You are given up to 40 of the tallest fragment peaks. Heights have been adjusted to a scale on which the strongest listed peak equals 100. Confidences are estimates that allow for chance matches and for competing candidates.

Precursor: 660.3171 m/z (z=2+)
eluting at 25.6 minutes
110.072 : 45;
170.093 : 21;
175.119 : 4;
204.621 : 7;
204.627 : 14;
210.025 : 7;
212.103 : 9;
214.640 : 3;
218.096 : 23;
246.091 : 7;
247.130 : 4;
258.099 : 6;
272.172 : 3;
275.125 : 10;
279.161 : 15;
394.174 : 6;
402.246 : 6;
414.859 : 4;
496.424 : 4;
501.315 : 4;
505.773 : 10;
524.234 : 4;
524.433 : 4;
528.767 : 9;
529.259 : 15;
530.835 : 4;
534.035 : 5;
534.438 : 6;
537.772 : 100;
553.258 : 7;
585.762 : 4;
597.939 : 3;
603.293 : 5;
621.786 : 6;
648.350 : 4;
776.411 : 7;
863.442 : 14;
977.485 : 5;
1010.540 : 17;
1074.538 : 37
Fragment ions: 175.12 (y1), 402.25 (y3), 501.32 (y4), 648.35 (y5), 776.41 (y6), 863.44 (y7), 977.49 (y8), 1074.54 (y9), 537.77 (y9++), 603.29 (y10++), 246.09 (b2), 1010.54 (y9-CH4SO), 505.77 (y9-CH4SO++), 528.77 (y9-H2O++), 529.26 (y9-NH3++), 218.10 (a2), 212.10 (internal-PN)
Peptide: NMPNSQM(ox)VNIR (very high)
Modifications: oxidation on M7 | Elemental formula: C52H90N18O18S2 | Error: +5.6 ppm | Cleavages seen: 9 of 10 | Organism: Homo sapiens | Observed mass: 1318.620 Da | Stretches of unproven order: N9-I10

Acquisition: The sample was sourced from Homo sapiens. Experimental condition: strain: U2OS; material: cells; method: Q Exactive HF; fraction: F3. The enzyme used for digestion was trypsin. Fragmentation by HCD.